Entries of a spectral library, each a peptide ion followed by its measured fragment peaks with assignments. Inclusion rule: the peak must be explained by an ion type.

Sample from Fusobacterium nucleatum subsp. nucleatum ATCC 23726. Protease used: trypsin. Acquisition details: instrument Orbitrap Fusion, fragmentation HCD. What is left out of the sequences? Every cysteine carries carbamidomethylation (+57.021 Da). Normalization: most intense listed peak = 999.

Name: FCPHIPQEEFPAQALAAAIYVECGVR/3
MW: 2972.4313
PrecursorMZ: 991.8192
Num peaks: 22
175.1189 270 y1
235.1186 174 int(PH)
297.1567 635 int(PAQ)
331.2093 206 y3
348.2027 187 int(PHI)
368.1928 387 int(PAQA)
484.2017 198 int(PQEE)
491.2383 248 y4
542.2185 234 b4
620.2862 286 y5
627.3100 241 a5
655.3016 497 b5
719.3580 419 y6
826.8931 235 b14²⁺
882.4173 999 y7
978.4744 189 y8-NH3
995.5030 864 y8
1066.5366 943 y9
1137.5753 773 y10
1208.6223 900 y11
1285.5778 437 b10
1321.6825 451 y12
Chance of being right: 99%

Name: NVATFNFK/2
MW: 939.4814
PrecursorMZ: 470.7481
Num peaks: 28
120.0808 121 imm. F
129.1023 73 y1-H2O
130.0862 33 y1-NH3
145.0974 14 int(AT-CO)
147.1129 78 y1
173.0924 36 int(AT)
186.1240 999 a2
197.0926 20 b2-NH3
214.1193 155 b2
221.1291 29 int(TF-CO)
234.1247 69 int(FN-CO)
249.1243 35 int(TF)
262.1197 151 int(FN)
268.1310 16 b3-NH3
276.1706 26 y2-H2O
285.1569 30 b3
294.1825 183 y2
320.1625 17 y5-NH3²⁺
391.1991 103 y3-NH3
408.2263 162 y3
434.2052 69 int(ATFN)
510.2404 14 int(TFNF)
538.2683 37 y4-NH3
555.2949 118 y4
639.3223 13 y5-NH3
656.3427 104 y5
709.3694 41 y6-H2O
727.3786 230 y6
Chance of being right: 99%

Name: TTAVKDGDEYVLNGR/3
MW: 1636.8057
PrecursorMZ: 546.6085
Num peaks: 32
136.0751 648 imm. Y
158.0922 41 y1-NH3
173.0916 31 int(TA)
175.1092 260 a2
185.0917 130 b2-H2O
203.1022 153 b2
215.1126 36 y2-NH3
228.1320 30 int(LN)
232.1393 84 y2
256.1289 106 b3-H2O
274.1395 58 b3
293.1125 29 int(EY)
329.1567 84 y3-NH3
346.1831 335 y3
373.2062 33 b4
416.1761 59 int(KDGD)
442.2404 61 y4-NH3
459.2677 999 y4
505.2613 46 int(EYVL)
541.3106 31 y5-NH3
558.3359 553 y5
633.3093 201 y11²⁺
721.3997 204 y6
788.3772 50 b8
832.4252 50 y7-H2O
850.4345 125 y7
917.4206 146 b9
965.4590 34 y8
1022.4863 163 y9
1080.4835 63 b10
1137.5140 269 y10
1265.6080 64 y11
Chance of being right: 99%

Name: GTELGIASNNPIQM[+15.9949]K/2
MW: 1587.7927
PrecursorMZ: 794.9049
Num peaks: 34
141.0659 413 b2-H2O
143.1173 129 int(LG-CO)
147.1127 183 y1
159.0764 297 b2
171.1136 111 int(LG)
243.1333 228 int(EL)
270.1097 999 b3-H2O
288.1208 556 b3
294.1501 396 y2
300.1556 112 int(ELG)
339.2021 185 int(PIQ)
383.1941 172 b4-H2O
387.1654 125 int(ASNN)
404.1973 243 y3-H2O
405.1836 339 y3-NH3
422.2118 393 y3
430.2292 168 a5
440.2192 352 b5-H2O
453.2491 97 int(NPIQ)
458.2256 226 b5
535.2903 94 y4
553.3024 315 b6-H2O
568.3450 464 y5-CH4SO
624.3332 90 b7-H2O
632.3469 858 y5
746.3920 216 y6
860.4209 181 y7
883.4666 392 y8-CH4SO
947.4705 522 y8
954.5033 799 y9-CH4SO
1018.4993 804 y9
1124.6134 437 y11-CH4SO
1131.5652 241 y10
1188.6068 491 y11
Chance of being right: 99%

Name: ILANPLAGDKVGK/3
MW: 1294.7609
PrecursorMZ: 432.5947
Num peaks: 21
129.1019 999 y1-H2O
130.0858 341 y1-NH3
147.1126 410 y1
199.1802 562 a2
204.1337 232 y2
227.1770 219 b2
282.1800 83 int(PLA)
283.1408 120 int(ANP)
301.1520 90 int(GDK)
303.2045 96 y3
325.1895 103 int(NPL)
372.1912 128 int(AGDK)
400.2185 120 int(GDKV)
412.2566 210 b4
442.7623 351 y9²⁺
454.2330 98 int(PLAGD)
526.2956 88 y11-H2O²⁺
603.3503 334 y6
674.3852 725 y7
787.4658 237 y8
884.5239 296 y9
Chance of being right: 99%

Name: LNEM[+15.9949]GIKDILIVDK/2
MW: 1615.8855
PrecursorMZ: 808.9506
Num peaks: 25
147.1129 517 y1
200.1412 76 a2
211.1062 84 b2-NH3
228.1356 325 b2
244.1304 131 y2-H2O
262.1408 999 y2
342.2031 99 int(DIL)
357.1831 155 b3
361.2108 642 y3
474.2939 219 y4
587.3762 120 y5
674.3308 129 b6
682.4424 84 y6-H2O
700.4613 77 y6
752.4102 95 y13²⁺
776.9534 285 precursor-CH4SO²⁺
777.4600 353 precursor-CH4SO²⁺ iso1
815.4872 164 y7
917.4427 153 b8
943.5807 226 y8
966.5311 110 b9-CH4SO
1030.5321 241 b9
1113.6895 161 y10
1143.6134 220 b10
1192.6949 77 b11-CH4SO
Chance of being right: 99%